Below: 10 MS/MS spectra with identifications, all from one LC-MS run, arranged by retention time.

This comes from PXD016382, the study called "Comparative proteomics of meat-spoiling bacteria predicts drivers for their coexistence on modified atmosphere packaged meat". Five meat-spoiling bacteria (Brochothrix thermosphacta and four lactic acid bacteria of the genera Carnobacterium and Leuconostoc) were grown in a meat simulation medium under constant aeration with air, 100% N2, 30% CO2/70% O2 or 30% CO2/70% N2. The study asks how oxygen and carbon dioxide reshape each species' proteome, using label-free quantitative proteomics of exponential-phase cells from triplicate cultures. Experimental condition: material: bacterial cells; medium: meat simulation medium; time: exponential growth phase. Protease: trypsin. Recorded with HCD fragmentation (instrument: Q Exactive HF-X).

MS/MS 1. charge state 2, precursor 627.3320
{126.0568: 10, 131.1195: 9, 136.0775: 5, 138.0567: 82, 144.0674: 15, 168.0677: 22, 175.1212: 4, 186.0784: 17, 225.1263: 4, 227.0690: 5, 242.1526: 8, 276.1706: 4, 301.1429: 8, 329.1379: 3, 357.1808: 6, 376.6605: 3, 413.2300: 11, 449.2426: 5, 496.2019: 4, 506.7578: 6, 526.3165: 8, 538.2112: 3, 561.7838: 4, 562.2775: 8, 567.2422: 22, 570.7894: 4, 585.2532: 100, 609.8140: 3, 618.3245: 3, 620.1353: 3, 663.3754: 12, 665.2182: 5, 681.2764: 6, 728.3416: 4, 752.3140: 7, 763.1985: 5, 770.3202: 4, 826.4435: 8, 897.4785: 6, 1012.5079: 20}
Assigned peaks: 175.1212 (y1 +R); 276.1706 (y2 +T); 413.2300 (y3 +H); 526.3165 (y4 +I); 663.3754 (y5 +H); 826.4435 (y6 +Y); 897.4785 (y7 +A); 449.2426 (y7^2+); 1012.5079 (y8 +D); 506.7578 (y8^2+); 570.7894 (y9^2+ +Q); 242.1526 (b2 +LQ); 357.1808 (b3 +D); 728.3416 (b6 +AYH); 561.7838 (y9-H2O^2+); 562.2775 (y9-NH3^2+); 225.1263 (b2-NH3); 618.3245 (parent-H2O^2+); 136.0775 (immonium Y)
Best hit: LQDAYHIHTR
Confidence in the match: high
Alternatives: nothing close
Chemical formula: C55H84N18O16
Explained intensity: 28%
Backbone bonds with an ion: 9 of 9

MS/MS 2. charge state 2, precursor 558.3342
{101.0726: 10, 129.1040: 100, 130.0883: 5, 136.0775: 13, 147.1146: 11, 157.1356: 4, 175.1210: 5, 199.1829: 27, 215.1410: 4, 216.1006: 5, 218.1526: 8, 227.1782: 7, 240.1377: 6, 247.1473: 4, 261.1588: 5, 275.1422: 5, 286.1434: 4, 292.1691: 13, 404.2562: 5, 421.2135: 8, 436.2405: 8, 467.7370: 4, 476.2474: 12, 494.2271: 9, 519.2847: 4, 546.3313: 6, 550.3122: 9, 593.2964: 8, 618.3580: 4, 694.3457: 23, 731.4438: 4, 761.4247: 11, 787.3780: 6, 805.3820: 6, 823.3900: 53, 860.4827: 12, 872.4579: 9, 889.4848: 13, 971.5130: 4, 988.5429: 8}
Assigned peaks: 147.1146 (y1 +K); 261.1588 (y2 +N); 546.3313 (y5 +TAL); 761.4247 (y7 +SQ); 889.4848 (y8 +Q); 227.1782 (b2 +LI); 129.1040 (y1-H2O); 130.0883 (y1-NH3); 872.4579 (y8-NH3); 436.2405 (y8-H2O^2+); 199.1829 (a2); 101.0726 (immonium Q)
Best hit: LIQSQTALNK
Confidence in the match: high
Alternatives: nothing close
Chemical formula: C48H86N14O16
Explained intensity: 46%
Backbone bonds with an ion: 5 of 9
From protein: YaaL family protein (KII88_08760, A0AB35G1Z0)
Another precursor seems to contribute: YKETVMMGR (2+, m/z 557.78): 175.1210 (y1); 292.1691 (b2); 421.2135 (b3); 494.2271 (y4); 593.2964 (y5); 694.3457 (y6); 823.3900 (y7)

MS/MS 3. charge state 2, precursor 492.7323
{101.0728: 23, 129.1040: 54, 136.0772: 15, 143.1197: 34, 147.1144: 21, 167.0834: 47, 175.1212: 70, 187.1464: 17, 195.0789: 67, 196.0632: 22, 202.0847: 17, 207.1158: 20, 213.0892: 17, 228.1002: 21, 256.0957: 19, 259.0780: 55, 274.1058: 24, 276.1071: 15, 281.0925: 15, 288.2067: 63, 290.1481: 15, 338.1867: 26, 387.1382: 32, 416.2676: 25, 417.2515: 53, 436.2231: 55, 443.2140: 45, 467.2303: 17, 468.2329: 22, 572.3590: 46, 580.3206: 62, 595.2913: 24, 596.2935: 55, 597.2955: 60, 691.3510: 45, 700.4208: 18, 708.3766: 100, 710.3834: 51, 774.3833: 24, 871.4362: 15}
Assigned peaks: 175.1212 (y1 +R); 288.2067 (y2 +L); 417.2515 (y3 +E); 708.3766 (y5 +QY); 691.3510 (y5-NH3); 213.0892 (b2-CH4SO); 259.0780 (b2-H2O); 387.1382 (b3-H2O); 136.0772 (immonium Y)
Best hit: EM[Oxidation]QYELR
Confidence in the match: fairly high
Alternatives: nothing close
Chemical formula: C41H65N11O15S
Explained intensity: 32%
Backbone bonds with an ion: 4 of 6

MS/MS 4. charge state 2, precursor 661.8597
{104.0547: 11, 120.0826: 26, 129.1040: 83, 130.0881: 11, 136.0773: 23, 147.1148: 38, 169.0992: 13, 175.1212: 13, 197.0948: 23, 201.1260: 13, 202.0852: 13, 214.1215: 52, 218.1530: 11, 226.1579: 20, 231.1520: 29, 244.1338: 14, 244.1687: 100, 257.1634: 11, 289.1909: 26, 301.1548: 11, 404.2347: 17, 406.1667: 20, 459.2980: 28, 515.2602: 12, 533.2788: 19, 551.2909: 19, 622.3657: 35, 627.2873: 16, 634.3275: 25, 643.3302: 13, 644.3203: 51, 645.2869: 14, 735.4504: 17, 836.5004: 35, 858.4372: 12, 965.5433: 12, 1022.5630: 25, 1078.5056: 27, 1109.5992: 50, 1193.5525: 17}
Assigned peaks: 147.1148 (y1 +K); 218.1530 (y2 +A); 289.1909 (y3 +A); 459.2980 (y5 +GI); 622.3657 (y6 +Y); 735.4504 (y7 +L); 836.5004 (y8 +T); 965.5433 (y9 +E); 1022.5630 (y10 +G); 1109.5992 (y11 +S); 214.1215 (b2 +VN); 301.1548 (b3 +S); 129.1040 (y1-H2O); 130.0881 (y1-NH3); 201.1260 (y2-NH3); 197.0948 (b2-NH3); 202.0852 (NS internal); 136.0773 (immonium Y)
Best hit: VNSGETLYGIAAK
Confidence in the match: high
Alternatives: nothing close
Chemical formula: C58H95N15O20
Explained intensity: 50%
Backbone bonds with an ion: 10 of 12

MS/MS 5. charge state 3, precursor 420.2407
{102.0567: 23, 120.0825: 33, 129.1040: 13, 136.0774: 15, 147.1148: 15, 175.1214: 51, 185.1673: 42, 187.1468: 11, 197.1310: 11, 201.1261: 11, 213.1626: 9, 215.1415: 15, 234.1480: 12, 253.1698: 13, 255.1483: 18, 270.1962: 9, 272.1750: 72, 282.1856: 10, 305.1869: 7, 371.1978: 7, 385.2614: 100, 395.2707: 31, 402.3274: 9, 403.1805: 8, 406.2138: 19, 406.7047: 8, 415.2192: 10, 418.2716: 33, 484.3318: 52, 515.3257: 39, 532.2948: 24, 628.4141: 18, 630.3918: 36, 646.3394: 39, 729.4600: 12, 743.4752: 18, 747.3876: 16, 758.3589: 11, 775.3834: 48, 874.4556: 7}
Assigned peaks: 175.1214 (y1 +R); 272.1750 (y2 +P); 385.2614 (y3 +L); 484.3318 (y4 +V); 270.1962 (b2 +IR); 532.2948 (b4 +FD); 646.3394 (b5 +N); 775.3834 (b6 +E); 874.4556 (b7 +V); 255.1483 (y2-NH3); 253.1698 (b2-NH3); 758.3589 (b6-NH3); 747.3876 (a6); 185.1673 (VL-CO internal); 213.1626 (VL internal); 102.0567 (immonium E); 120.0825 (immonium F)
Best hit: IRFDNEVLPR
Confidence in the match: high
Alternatives: nothing close
Chemical formula: C56H91N17O16
Explained intensity: 61%
Backbone bonds with an ion: 7 of 9

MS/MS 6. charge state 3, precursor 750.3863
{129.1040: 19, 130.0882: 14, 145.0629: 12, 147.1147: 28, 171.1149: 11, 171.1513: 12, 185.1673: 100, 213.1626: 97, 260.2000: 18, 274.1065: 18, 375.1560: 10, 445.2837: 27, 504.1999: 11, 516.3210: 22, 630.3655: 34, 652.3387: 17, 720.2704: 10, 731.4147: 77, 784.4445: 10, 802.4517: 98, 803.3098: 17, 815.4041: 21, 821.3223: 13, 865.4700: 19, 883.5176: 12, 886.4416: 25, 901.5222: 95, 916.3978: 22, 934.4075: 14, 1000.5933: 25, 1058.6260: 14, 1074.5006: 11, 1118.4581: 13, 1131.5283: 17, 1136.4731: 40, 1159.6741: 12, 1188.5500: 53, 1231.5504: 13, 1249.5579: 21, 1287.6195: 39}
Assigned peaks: 147.1147 (y1 +K); 260.2000 (y2 +I); 445.2837 (y4 +GQ); 516.3210 (y5 +A); 630.3655 (y6 +N); 731.4147 (y7 +T); 802.4517 (y8 +A); 901.5222 (y9 +V); 1000.5933 (y10 +V); 145.0629 (b2 +SG); 274.1065 (b3 +E); 375.1560 (b4 +T); 504.1999 (b5 +E); 720.2704 (b7 +DT); 821.3223 (b8 +T); 934.4075 (b9 +I); 1136.4731 (b11 +SD); 1249.5579 (b12 +L); 129.1040 (y1-H2O); 130.0882 (y1-NH3); 784.4445 (y8-H2O); 883.5176 (y9-H2O); 803.3098 (b8-H2O); 916.3978 (b9-H2O); 1118.4581 (b11-H2O); 1231.5504 (b12-H2O); 171.1149 (VA internal); 185.1673 (LV-CO internal); 213.1626 (LV internal)
Best hit: SGETEDTTISDLVVATNAGQIK
Confidence in the match: high
Alternatives: nothing close
Chemical formula: C93H157N25O39
Explained intensity: 79%
Backbone bonds with an ion: 17 of 21

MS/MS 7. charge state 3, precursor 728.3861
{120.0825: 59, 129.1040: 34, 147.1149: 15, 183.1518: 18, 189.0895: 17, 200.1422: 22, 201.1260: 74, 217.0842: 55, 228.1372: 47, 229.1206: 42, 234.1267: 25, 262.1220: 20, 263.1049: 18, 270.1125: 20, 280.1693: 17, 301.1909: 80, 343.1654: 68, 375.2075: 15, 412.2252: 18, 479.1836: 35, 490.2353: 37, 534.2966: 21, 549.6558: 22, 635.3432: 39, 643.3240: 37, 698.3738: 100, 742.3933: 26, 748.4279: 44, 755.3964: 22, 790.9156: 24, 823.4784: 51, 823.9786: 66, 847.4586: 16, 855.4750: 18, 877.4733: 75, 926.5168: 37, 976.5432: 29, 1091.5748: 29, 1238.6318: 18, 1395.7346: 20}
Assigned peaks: 147.1149 (y1 +K); 643.3240 (y7); 742.3933 (y8 +V); 855.4750 (y9 +L); 926.5168 (y10 +A); 1395.7346 (y15); 698.3738 (y15^2+); 755.3964 (y16^2+ +N); 790.9156 (y17^2+ +A); 847.4586 (y18^2+ +I); 229.1206 (b2 +DL); 343.1654 (b3 +N); 490.2353 (b4 +F); 129.1040 (y1-H2O); 201.1260 (a2); 200.1422 (LN-CO internal); 228.1372 (LN internal); 234.1267 (NF-CO internal); 262.1220 (NF internal); 270.1125 (PGD internal); 375.2075 (LNF internal); 120.0825 (immonium F)
Best hit: DLNFIANPGDTVALVGHTGSGK
Confidence in the match: high
Alternatives: nothing close
Chemical formula: C95H151N27O32
Explained intensity: 54%
Backbone bonds with an ion: 11 of 21
Another precursor seems to contribute: TDFDVELTSAGTAK (2+, m/z 727.86): 217.0842 (b2); 479.1836 (b4); 534.2966 (y6); 635.3432 (y7); 748.4279 (y8); 877.4733 (y9); 976.5432 (y10); 1091.5748 (y11)

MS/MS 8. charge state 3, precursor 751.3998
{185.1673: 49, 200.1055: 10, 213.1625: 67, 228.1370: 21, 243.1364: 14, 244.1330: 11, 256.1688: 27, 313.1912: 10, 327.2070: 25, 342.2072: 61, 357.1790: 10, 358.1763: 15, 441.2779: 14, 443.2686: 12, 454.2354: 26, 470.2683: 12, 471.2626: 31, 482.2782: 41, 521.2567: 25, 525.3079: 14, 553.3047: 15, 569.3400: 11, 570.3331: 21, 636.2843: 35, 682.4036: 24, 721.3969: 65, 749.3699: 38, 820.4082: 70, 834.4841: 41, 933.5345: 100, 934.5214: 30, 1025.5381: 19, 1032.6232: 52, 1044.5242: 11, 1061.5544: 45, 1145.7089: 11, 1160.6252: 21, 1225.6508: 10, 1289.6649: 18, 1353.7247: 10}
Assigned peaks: 482.2782 (y4); 682.4036 (y6 +SL); 1025.5381 (y9 +DEV); 1225.6508 (y11 +TV); 1353.7247 (y13 +GA); 256.1688 (b3 +AAI); 327.2070 (b4 +A)
Best hit: AAIAQLEAMGATVDEVSLPHTK
Confidence in the match: fairly high
Alternatives: nothing close
Chemical formula: C97H162N26O33S
Explained intensity: 14%
Backbone bonds with an ion: 7 of 21
From protein: Glutamyl-tRNA(Gln) amidotransferase subunit A (gatA, A0ABM9VA41)
Another precursor seems to contribute: VLEVQLAIDTGMGR (2+, m/z 751.42): 213.1625 (b2); 342.2072 (b3); 441.2779 (b4); 521.2567 (y5); 569.3400 (b5); 636.2843 (y6); 749.3699 (y7); 820.4082 (y8); 1061.5544 (y10); 1160.6252 (y11); 1289.6649 (y12)

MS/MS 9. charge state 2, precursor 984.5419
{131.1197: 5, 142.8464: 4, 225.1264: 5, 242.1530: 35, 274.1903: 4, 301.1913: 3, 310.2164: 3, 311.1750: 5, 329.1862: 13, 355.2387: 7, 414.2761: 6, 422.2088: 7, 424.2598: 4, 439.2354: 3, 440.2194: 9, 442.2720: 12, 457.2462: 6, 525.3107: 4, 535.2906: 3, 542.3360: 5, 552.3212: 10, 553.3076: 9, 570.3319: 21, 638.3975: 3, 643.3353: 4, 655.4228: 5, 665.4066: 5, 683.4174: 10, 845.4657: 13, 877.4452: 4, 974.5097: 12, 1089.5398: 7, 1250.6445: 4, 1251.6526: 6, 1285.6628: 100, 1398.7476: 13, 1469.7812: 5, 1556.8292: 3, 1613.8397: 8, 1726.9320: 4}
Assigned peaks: 274.1903 (y2 +VR); 845.4657 (y7); 974.5097 (y8 +E); 1089.5398 (y9 +D); 1285.6628 (y11 +PV); 643.3353 (y11^2+); 1398.7476 (y12 +L); 1469.7812 (y13 +A); 1556.8292 (y14 +S); 1613.8397 (y15 +G); 1726.9320 (y16 +I); 242.1530 (b2 +IQ); 355.2387 (b3 +I); 570.3319 (b6 +GSA); 683.4174 (b7 +L); 225.1264 (b2-NH3); 552.3212 (b6-H2O); 553.3076 (b6-NH3); 665.4066 (b7-H2O); 542.3360 (a6); 655.4228 (a7); 310.2164 (LPV internal); 329.1862 (IGSA internal)
Best hit: IQIGSALPVDEPLTMEVR
Confidence in the match: high
Alternatives: nothing close
Chemical formula: C86H146N22O28S
Explained intensity: 77%
Backbone bonds with an ion: 10 of 17
From protein: Cell shape-determining protein MreB (mreB, A0AB35G1H5)

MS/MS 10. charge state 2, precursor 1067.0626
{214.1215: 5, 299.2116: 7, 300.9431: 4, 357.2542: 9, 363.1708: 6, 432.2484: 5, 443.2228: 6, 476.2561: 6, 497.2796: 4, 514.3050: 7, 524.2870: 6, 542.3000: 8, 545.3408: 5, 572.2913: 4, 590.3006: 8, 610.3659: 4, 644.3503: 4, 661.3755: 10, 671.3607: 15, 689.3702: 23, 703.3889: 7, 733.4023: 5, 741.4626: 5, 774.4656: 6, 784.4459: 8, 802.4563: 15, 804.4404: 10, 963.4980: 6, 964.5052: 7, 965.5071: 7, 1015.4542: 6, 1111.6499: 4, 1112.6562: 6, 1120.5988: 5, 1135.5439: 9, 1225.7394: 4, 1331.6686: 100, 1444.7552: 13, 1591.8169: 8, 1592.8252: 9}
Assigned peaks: 432.2484 (y4); 545.3408 (y5 +I); 733.4023 (y7 +GM); 804.4404 (y8 +A); 1135.5439 (y11 +SED); 1331.6686 (y13 +PV); 1444.7552 (y14 +I); 1591.8169 (y15 +F); 214.1215 (b3 +VGG); 542.3000 (b7); 689.3702 (b8 +F); 802.4563 (b9 +I); 299.2116 (y3-H2O); 524.2870 (b7-H2O); 671.3607 (b8-H2O); 784.4459 (b9-H2O); 514.3050 (a7); 661.3755 (a8); 774.4656 (a9); 363.1708 (SGAF internal); 1592.8252 (y15 M+1)
Best hit: VGGLSGAFIPVSEDAGMIDAVK
Confidence in the match: fairly high
Alternatives: nothing close
Chemical formula: C94H153N23O31S
Explained intensity: 72%
Backbone bonds with an ion: 9 of 21